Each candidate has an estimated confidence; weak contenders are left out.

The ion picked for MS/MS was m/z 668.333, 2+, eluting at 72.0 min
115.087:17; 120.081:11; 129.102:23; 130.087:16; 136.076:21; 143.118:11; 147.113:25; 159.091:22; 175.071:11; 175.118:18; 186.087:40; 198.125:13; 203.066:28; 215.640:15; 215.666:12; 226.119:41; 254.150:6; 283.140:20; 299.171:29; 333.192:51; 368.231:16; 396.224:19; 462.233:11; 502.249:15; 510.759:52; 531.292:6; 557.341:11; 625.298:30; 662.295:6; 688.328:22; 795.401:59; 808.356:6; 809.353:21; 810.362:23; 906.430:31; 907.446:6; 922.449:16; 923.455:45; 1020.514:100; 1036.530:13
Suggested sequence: SDIPQGIYEWK (prob. 99%)
PTMs: none | Calculated mass: 1334.6507 Da | Share of listed intensity explained: 77% | Protein match: Ribonucleoside-diphosphate reductase (nrdE, A0AAX1K5T3) | Residues: 661-671 | Organism: Streptococcus mutans | Stretches of unproven order: S1-D2, G6-I7
Labelled peaks:
129.102: y1-H2O
130.087: y1-NH3
136.076: Imm-Y
147.113: y1
159.091: Imm-W
175.071: a2
186.087: int QG
198.125: int PQ-CO
203.066: b2
226.119: int PQ
283.140: int PQG
299.171: int QGI
333.192: y2
396.224: int IPQG
462.233: y3
502.249: y8-NH3 2+
510.759: y8 2+
625.298: y4
688.328: int PQGIYE
795.401: y6
906.430: y7-NH3
923.455: y7
1020.514: y8

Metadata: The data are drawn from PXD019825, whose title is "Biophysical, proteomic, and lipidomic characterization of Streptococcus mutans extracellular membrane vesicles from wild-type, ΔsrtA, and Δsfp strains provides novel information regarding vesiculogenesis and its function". Sample source (organism): Streptococcus mutans serotype C. Sample details: material: cytoplasmic membrane; medium: Terleckyj defined medium; genotype: sfp deletion. The proteins had been digested by trypsin. Instrument of acquisition: Q Exactive HF.